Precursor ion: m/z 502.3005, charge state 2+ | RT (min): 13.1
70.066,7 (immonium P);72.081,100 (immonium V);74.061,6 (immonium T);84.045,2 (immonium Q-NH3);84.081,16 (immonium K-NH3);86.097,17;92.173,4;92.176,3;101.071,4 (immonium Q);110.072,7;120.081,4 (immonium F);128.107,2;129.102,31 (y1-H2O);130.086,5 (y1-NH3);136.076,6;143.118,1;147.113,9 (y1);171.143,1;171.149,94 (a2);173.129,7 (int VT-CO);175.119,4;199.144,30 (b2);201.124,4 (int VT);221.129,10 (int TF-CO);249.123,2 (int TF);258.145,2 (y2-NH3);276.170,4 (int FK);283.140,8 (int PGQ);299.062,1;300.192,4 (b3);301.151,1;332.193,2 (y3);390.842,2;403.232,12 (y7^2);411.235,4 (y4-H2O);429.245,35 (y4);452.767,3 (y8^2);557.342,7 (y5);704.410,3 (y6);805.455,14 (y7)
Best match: VVTFKPGQK
Certainty: very high
Calculated mass: 1002.5862 Da; Matched intensity: 89%; Bonds covered: 7 of 8; Order not shown by the fragments: G7-Q8

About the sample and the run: The analysed material came from Aliivibrio salmonicida LFI1238. Experimental condition: strain: LFI1238; medium: minimal medium with 1% beta-chitin as sole carbon source; time: mid-exponential phase. Enzymatic digestion was performed using trypsin. The spectra come from Q Exactive, and fragmentation was by HCD.